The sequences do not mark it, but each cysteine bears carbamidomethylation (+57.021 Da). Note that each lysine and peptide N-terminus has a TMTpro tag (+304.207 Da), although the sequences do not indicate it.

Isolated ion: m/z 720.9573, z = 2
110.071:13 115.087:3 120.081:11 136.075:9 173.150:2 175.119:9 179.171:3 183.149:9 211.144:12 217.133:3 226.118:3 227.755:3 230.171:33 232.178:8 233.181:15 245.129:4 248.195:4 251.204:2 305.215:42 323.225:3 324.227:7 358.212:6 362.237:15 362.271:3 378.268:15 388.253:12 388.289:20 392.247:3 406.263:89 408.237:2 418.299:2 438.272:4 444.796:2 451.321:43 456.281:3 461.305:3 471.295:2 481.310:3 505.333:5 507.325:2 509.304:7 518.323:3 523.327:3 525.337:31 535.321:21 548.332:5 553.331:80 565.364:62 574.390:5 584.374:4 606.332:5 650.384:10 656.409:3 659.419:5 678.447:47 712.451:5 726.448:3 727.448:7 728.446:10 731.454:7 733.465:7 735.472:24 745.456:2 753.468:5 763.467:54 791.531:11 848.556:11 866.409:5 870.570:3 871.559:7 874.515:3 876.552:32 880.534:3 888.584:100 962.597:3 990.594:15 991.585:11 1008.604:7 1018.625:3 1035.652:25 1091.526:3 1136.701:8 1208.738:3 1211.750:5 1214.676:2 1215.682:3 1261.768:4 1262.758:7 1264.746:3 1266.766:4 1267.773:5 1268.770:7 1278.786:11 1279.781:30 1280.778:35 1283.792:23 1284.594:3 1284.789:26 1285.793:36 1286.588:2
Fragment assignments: [(451.32, "y1"), (565.36, "y2"), (678.45, "y3"), (791.53, "y4"), (888.58, "y5"), (444.80, "y5^2"), (1035.65, "y6"), (406.26, "b1"), (553.33, "b2"), (650.38, "b3"), (763.47, "b4"), (876.55, "b5"), (990.59, "b6"), (548.33, "y2-NH3"), (871.56, "y5-NH3"), (1018.63, "y6-NH3"), (535.32, "b2-H2O"), (745.46, "b4-H2O"), (378.27, "a1"), (525.34, "a2"), (735.47, "a4"), (848.56, "a5"), (962.60, "a6"), (712.45, "precursor-NH3^2"), (183.15, "internal PL-CO"), (211.14, "internal PL"), (217.13, "internal FP-CO"), (245.13, "internal FP"), (324.23, "internal PLL"), (358.21, "internal FPL"), (438.27, "internal PLLN"), (471.30, "internal FPLL"), (120.08, "immonium F"), (305.22, "cleaved tag")]
Rank 1: TFPLLNK
ID confidence: 99%
Also possible: -
PTMs: only the fixed ones | Formula: C56[13C]14H115N11[15N]4O16 | Bonds covered: 6 of 6 | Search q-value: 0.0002 | Protein's organism: Homo sapiens | Order not shown by the fragments: none

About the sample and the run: The sample was sourced from Homo sapiens. The peptides result from digestion with trypsin. The spectra were recorded with HCD fragmentation.